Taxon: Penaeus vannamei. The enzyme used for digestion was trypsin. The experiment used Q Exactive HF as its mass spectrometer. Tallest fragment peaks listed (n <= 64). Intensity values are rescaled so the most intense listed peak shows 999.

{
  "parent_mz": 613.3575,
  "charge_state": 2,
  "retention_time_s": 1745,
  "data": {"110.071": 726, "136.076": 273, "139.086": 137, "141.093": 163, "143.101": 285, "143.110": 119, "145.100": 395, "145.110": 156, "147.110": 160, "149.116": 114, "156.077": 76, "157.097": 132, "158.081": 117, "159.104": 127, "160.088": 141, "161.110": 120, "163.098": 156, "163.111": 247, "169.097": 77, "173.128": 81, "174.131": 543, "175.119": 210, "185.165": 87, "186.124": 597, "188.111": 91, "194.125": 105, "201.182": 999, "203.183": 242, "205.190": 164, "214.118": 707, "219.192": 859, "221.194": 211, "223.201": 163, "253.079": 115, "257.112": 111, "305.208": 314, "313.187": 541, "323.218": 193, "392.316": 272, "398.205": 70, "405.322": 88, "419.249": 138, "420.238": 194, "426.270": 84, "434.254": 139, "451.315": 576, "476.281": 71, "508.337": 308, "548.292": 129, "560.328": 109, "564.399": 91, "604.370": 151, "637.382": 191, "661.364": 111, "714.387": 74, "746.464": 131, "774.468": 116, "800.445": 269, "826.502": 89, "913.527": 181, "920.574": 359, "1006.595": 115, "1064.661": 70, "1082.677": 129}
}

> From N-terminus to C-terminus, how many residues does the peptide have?
Residue count: 8.

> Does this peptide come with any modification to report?
Yes. Present: an iTRAQ 8-plex tag on K8.

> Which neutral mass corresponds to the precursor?
Evaluating 2 × (m/z − 1.00728) gives 1224.700 Da.

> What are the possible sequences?
NVVIYEGK[iTRAQ8plex] - 0.99

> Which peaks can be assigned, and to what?
m/z 136.076: immonium Y
m/z 186.124: a2
m/z 214.118: b2
m/z 313.187: b3
m/z 426.270: b4
m/z 451.315: y1
m/z 508.337: y2
m/z 637.382: y3
m/z 800.445: y4
m/z 913.527: y5

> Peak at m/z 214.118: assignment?
m/z 214.118 represents b2, namely the first 2 residues (NV), charge 1+.

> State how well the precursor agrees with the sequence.
Referenced to the computed m/z of 613.3583, the error is -1.3 ppm.